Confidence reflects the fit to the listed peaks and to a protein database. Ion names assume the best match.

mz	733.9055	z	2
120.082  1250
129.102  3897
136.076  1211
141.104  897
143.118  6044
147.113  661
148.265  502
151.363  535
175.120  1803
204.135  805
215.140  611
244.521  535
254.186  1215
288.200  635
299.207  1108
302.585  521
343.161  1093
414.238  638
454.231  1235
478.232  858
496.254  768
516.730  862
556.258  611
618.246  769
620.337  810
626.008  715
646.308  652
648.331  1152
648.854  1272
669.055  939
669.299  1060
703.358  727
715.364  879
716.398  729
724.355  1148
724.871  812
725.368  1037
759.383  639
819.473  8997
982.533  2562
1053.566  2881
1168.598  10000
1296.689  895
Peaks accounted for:
1168.598  y10+
819.473  y7+
143.118  a1+
1053.566  y9+
982.533  y8+
175.120  y1+
648.854  y11++
136.076  immonium Y
648.331  b5+
299.207  b2+
1296.689  y11+
478.232  y4-H2O+
620.337  a5+
496.254  y4+
414.238  b3+
Rank 1: [+57.0215]-LKDAYPILYTGR [80%]
Observed mass: 1465.796 Da

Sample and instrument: Proteolytic enzyme: trypsin. The mass spectrometer used was LTQ Orbitrap Elite, with HCD as the fragmentation method.